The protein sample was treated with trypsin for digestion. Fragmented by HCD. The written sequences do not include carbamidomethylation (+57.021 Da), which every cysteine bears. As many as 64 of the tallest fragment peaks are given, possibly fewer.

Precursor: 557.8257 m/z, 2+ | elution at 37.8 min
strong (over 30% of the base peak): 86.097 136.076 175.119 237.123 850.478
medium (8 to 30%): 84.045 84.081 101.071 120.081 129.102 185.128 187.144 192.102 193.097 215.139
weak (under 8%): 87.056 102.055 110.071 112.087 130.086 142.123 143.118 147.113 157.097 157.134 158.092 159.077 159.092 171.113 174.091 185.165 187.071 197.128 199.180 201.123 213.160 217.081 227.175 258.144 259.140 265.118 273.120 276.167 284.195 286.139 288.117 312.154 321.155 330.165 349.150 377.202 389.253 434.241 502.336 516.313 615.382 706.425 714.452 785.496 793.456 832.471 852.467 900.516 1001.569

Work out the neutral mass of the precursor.
Mass (neutral) 1113.637 Da, computed as (m/z − 1.00728) × 2.

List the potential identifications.
ITDAVVLIDR, 99%

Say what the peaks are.
m/z 175.119: y(1)
m/z 516.313: y(4)
m/z 615.382: y(5)
m/z 714.452: y(6)
m/z 785.496: y(7)
m/z 900.516: y(8)
m/z 1001.569: y(9)
m/z 215.139: b(2)
m/z 330.165: b(3)
m/z 158.092: y(1)-NH3
m/z 273.120: y(2)-NH3
m/z 197.128: b(2)-H2O
m/z 312.154: b(3)-H2O
m/z 187.144: a(2)
m/z 286.139: internal-DAV
m/z 288.117: internal-TDA
m/z 86.097: imm(L/I)
m/z 112.087: imm(R-NH3)
Probably co-isolated: TYGSGFLITR, charge 2, m/z 557.80; its peaks: b(2) 265.118, y(2) 276.167, y(3) 389.253, y(4) 502.336, y(6) 706.425, y(7) 793.456, y(8) 850.478